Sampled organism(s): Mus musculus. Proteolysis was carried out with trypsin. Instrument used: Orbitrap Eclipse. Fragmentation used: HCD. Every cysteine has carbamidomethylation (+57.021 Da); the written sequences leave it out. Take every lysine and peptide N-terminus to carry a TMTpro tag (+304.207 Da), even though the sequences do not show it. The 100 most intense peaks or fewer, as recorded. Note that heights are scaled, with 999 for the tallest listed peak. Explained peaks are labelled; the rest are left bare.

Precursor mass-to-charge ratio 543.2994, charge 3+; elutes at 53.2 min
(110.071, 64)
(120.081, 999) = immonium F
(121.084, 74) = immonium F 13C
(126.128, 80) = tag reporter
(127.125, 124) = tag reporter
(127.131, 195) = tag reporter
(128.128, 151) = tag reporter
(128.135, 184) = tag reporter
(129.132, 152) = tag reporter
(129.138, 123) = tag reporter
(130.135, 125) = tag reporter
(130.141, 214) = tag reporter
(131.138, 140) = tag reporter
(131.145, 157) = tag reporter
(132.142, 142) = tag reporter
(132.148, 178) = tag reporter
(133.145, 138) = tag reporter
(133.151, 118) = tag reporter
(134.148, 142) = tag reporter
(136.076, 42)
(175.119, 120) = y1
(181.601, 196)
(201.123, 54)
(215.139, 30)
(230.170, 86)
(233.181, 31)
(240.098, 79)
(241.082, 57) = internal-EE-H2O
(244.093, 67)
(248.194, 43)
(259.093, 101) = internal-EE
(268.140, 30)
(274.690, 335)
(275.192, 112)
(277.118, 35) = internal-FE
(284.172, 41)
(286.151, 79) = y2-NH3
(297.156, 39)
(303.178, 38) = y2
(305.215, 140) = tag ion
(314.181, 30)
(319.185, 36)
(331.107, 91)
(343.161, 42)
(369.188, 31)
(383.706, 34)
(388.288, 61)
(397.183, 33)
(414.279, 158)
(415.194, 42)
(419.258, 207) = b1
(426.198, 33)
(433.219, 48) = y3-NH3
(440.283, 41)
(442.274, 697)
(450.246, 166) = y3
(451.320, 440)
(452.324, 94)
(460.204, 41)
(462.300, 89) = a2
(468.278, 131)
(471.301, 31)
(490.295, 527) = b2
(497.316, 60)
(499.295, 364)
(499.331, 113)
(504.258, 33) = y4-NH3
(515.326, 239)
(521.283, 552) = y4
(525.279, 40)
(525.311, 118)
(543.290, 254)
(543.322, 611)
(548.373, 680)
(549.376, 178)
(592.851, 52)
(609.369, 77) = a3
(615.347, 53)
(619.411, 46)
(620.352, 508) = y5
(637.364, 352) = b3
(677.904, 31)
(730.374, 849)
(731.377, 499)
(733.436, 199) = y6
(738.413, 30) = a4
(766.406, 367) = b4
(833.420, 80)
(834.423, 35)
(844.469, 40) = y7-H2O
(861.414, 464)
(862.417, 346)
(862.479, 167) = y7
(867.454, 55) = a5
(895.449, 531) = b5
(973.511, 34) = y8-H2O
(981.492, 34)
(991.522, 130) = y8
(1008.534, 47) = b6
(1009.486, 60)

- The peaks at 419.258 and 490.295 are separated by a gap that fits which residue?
  Taking the difference yields 71.037, in agreement with alanine (A), residue mass 71.037.

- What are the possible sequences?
  NAFEELVAFQR
Posterior probability: 99%